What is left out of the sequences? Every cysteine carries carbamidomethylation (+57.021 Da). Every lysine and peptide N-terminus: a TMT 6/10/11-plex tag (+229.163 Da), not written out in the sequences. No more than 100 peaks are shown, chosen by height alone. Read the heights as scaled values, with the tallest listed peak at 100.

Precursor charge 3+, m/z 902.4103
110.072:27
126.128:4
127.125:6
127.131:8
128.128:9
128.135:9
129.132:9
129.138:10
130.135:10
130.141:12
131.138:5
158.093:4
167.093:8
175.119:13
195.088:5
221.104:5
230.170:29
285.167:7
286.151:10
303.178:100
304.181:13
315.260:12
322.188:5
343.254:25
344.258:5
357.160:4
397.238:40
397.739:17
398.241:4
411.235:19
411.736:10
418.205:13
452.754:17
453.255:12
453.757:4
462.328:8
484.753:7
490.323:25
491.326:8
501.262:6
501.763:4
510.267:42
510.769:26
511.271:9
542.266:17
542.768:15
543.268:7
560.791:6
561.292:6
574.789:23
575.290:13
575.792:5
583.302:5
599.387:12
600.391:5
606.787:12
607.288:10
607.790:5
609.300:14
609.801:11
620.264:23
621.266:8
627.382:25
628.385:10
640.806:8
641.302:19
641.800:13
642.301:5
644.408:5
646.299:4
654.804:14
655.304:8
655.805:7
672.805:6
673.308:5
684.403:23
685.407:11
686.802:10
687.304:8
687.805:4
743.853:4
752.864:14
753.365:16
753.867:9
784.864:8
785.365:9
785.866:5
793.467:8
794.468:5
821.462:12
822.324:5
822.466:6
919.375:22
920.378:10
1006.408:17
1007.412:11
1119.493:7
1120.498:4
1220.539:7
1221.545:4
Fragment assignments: 175.119: y1 | 303.178: y2 | 418.205: y3 | 620.264: y5 | 822.324: y7 | 919.375: y8 | 1006.408: y9 | 1119.493: y10 | 1220.539: y11 | 343.254: b1 | 490.323: b2 | 627.382: b3 | 684.403: b4 | 821.462: b5 | 411.235: b5²⁺ | 484.753: b6²⁺ | 542.266: b7²⁺ | 606.787: b8²⁺ | 686.802: b9²⁺ | 158.093: y1-NH3 | 285.167: y2-H2O | 286.151: y2-NH3 | 784.864: b11-H2O²⁺ | 315.260: a1 | 462.328: a2 | 599.387: a3 | 793.467: a5 | 167.093: HG-CO internal | 195.088: HG internal | 110.072: immonium H | 230.170: cleaved tag | 126.128: reporter | 127.125: reporter | 127.131: reporter | 128.128: reporter | 128.135: reporter | 129.132: reporter | 129.138: reporter | 130.135: reporter | 130.141: reporter | 131.138: reporter | 304.181: y2 iso1 | 344.258: b1 iso1 | 411.736: b5²⁺ iso1 | 491.326: b2 iso1 | 542.768: b7²⁺ iso1 | 543.268: b7²⁺ iso2 | 600.391: a3 iso1 | 607.288: b8²⁺ iso1 | 607.790: b8²⁺ iso2 | 621.266: y5 iso1 | 628.385: b3 iso1 | 685.407: b4 iso1 | 687.304: b9²⁺ iso1 | 687.805: b9²⁺ iso2 | 785.365: b11-H2O²⁺ iso1 | 785.866: b11-H2O²⁺ iso2 | 794.468: a5 iso1 | 822.466: b5 iso1 | 920.378: y8 iso1 | 1007.412: y9 iso1 | 1120.498: y10 iso1 | 1221.545: y11 iso1
Top hit: LFHGHM[+15.9949]DECLTISPSDSDDQR 0.99
Chemical formula: C109[13C]4H174N31[15N]O41S2; Precursor error: +1.1 ppm; Explained intensity: 65%; Source protein: Ryanodine receptor 1 (Ryr1, E9PZQ0); Protein positions: 223-243; Taxon: Mus musculus

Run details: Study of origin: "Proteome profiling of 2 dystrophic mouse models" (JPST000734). The sample was taken from Mus musculus. Peptides were produced with trypsin as the protease. The spectra come from Q Exactive, and fragmentation was by HCD.